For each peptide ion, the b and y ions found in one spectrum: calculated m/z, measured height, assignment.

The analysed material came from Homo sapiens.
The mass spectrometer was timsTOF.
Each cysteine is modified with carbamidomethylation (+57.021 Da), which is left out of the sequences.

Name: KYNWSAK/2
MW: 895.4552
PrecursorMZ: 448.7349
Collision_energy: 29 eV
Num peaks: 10
218.150 14 y2
292.166 8 b2
305.182 24 y3
406.208 13 b3
491.261 32 y4
592.288 4 b4
605.304 67 y5
679.320 16 b5
750.357 9 b6
768.367 100 y6

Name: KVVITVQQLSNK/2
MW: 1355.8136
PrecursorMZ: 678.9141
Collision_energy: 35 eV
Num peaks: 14
327.239 100 b3
440.323 47 b4
541.371 36 b5
589.330 46 y5
640.439 49 b6
717.389 99 y6
768.498 41 b7
816.457 38 y7
917.505 42 y8
1009.640 40 b9
1030.589 47 y9
1096.672 46 b10
1129.658 8 y10
1228.726 54 y11

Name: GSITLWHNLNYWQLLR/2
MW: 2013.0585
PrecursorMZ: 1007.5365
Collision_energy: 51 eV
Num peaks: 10
288.203 50 y2
359.193 92 b4
472.277 100 b5
658.356 79 b6
715.425 34 y5
795.415 62 b7
992.531 55 y7
1022.542 57 b9
1219.658 10 y9
1356.717 24 y10

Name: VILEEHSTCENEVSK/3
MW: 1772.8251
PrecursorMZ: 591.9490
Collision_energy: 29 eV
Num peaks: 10
576.299 32 y5
595.759 58 y10²⁺
660.280 70 y11²⁺
705.341 50 y6
724.802 33 y12²⁺
781.344 100 y13²⁺
837.886 31 y14²⁺
1053.452 30 y9
1190.511 26 y10
1319.553 54 y11

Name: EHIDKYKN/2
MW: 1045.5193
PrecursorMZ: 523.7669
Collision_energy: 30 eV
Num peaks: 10
261.156 66 y2
267.109 56 b2
380.193 100 b3
424.219 68 y3
495.220 33 b4
552.314 67 y4
623.315 66 b5
667.341 73 y5
780.425 63 y6
786.378 46 b6

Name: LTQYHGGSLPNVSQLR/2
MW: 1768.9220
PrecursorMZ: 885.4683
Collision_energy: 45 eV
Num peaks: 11
343.198 75 b3
506.261 48 b4
602.362 99 y5
643.320 61 b5
813.458 100 y7
926.542 51 y8
1013.574 73 y9
1070.595 74 y10
1127.617 62 y11
1264.676 27 y12
1427.739 73 y13

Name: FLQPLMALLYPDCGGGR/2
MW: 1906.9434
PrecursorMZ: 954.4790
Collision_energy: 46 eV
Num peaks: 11
261.160 100 b2
506.214 27 y5
599.355 83 b5
718.294 48 y7
881.357 83 y8
914.517 83 b8
994.441 71 y9
1027.601 94 b9
1107.525 66 y10
1178.562 16 y11
1519.740 91 y14

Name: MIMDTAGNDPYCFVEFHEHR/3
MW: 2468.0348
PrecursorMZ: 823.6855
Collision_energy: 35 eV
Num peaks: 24
245.132 43 b2
312.178 32 y2
441.220 35 y3
491.199 43 b4
578.279 35 y4
592.247 23 b5
663.284 57 b6
720.305 22 b7
725.348 37 y5
760.841 85 y11²⁺
818.354 62 y12²⁺
854.390 14 y6
875.376 46 y13²⁺
903.886 62 y14²⁺
939.405 70 y15²⁺
949.375 39 b9
953.459 45 y7
989.929 75 y16²⁺
1047.442 100 y17²⁺
1100.527 63 y8
1112.962 61 y18²⁺
1169.504 34 y19²⁺
1260.558 24 y9
1520.674 6 y11

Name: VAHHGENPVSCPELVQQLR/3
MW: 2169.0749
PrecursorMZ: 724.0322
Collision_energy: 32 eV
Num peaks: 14
445.231 57 b4
471.233 41 b9²⁺
491.788 57 y8²⁺
502.252 53 b5
514.749 34 b10²⁺
544.320 51 y4
594.764 100 b11²⁺
631.295 39 b6
643.389 34 y5
745.338 52 b7
756.473 27 y6
885.515 16 y7
982.568 24 y8
1229.631 25 y10

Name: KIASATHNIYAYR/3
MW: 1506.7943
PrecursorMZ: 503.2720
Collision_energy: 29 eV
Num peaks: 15
409.219 80 y3
412.225 44 b8²⁺
468.738 100 y7²⁺
554.780 47 y9²⁺
572.283 95 y4
572.340 50 b6
598.296 89 y10²⁺
633.815 90 y11²⁺
685.367 9 y5
690.357 66 y12²⁺
799.410 53 y6
936.469 59 y7
936.526 52 b9
1037.516 47 y8
1195.585 24 y10

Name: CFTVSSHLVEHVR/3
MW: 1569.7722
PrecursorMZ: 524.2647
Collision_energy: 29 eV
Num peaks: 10
409.154 44 b3
411.246 92 y3
445.254 61 y7²⁺
488.770 50 y8²⁺
532.286 52 y9²⁺
540.289 31 y4
581.820 67 y10²⁺
632.344 100 y11²⁺
639.357 52 y5
752.441 54 y6

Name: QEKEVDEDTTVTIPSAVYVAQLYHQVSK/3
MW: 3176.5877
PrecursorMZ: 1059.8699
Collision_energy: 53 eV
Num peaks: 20
461.272 30 y4
515.246 68 b4
537.291 79 y9²⁺
586.825 100 y10²⁺
588.257 93 b10²⁺
598.331 38 y5
614.314 37 b5
668.356 62 y11²⁺
688.315 62 b12²⁺
761.394 44 y6
796.925 40 y14²⁺
845.452 30 y15²⁺
858.384 45 b7
874.478 83 y7
921.952 60 b17²⁺
973.411 51 b8
1002.537 19 y8
1073.574 23 y9
1074.459 7 b9
1488.706 38 b13